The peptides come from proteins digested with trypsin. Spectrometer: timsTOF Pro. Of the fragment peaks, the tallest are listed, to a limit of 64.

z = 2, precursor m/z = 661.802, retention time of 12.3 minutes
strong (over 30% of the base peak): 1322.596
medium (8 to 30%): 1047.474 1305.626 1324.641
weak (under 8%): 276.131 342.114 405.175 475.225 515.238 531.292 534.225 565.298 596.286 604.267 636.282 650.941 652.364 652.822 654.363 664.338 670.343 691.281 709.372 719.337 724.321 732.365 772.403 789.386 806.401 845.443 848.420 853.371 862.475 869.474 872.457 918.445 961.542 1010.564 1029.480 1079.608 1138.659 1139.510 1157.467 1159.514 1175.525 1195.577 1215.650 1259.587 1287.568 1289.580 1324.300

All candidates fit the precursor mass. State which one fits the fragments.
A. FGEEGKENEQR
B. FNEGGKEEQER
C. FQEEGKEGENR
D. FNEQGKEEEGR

It's C: FQEEGKEGENR. b and y ions with a match: 1 for A, 1 for B, 11 for C and 1 for D.

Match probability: 0.99
Ion assignments: 276.131 (b2), 405.175 (b3), 475.225 (y4), 515.238 (y9-H2O++), 534.225 (b4), 604.267 (y5), 719.337 (b6), 732.365 (y6), 789.386 (y7), 918.445 (y8), 1029.480 (y9-H2O), 1047.474 (y9), 1175.525 (y10), 1322.596 (precursor)